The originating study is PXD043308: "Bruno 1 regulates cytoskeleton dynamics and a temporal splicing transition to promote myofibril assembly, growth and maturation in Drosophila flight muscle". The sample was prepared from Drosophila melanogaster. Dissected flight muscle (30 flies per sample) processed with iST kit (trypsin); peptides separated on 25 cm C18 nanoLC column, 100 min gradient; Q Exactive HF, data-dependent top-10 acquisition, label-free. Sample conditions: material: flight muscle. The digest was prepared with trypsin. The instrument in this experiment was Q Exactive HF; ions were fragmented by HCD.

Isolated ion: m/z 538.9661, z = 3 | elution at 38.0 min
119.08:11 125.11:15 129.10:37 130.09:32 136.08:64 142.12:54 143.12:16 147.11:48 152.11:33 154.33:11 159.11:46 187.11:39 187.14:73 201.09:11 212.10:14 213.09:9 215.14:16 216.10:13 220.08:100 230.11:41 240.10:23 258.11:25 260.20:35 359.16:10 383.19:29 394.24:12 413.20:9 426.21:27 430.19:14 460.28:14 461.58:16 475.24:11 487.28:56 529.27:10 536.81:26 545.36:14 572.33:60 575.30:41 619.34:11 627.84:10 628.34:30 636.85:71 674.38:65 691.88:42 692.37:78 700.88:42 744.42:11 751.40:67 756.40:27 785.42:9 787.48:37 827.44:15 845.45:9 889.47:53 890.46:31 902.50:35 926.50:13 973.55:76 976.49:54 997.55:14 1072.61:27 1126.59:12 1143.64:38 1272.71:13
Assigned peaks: 147.11 [y1 +K], 545.36 [y4 +RNK], 674.38 [y5 +E], 787.48 [y6 +L], 394.24 [y6^2+], 902.50 [y7 +D], 973.55 [y8 +A], 487.28 [y8^2+], 1072.61 [y9 +V], 536.81 [y9^2+], 1143.64 [y10 +A], 572.33 [y10^2+], 1272.71 [y11 +E], 636.85 [y11^2+], 700.88 [y12^2+ +Q], 751.40 [y13^2+ +T], 215.14 [b2 +LT], 129.10 [y1-18], 130.09 [y1-17], 627.84 [y11-18^2+], 628.34 [y11-17^2+], 691.88 [y12-18^2+], 692.37 [y12-17^2+], 187.14 [a2], 201.09 [internal-EA], 212.10 [internal-TQ-18], 230.11 [internal-TQ], 240.10 [internal-QE-18], 258.11 [internal-QE], 359.16 [internal-TQE], 430.19 [internal-TQEA]
Proposed peptide: LTQEAVADLERNKK, probability 0.99
Mods: none
Chemical formula: C68H119N21O24
Theoretical neutral mass: 1613.8737 Da
Intensity explained: 57%
Bond coverage: 11 of 13
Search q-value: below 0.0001
Residues whose order the peaks leave open: R11-K13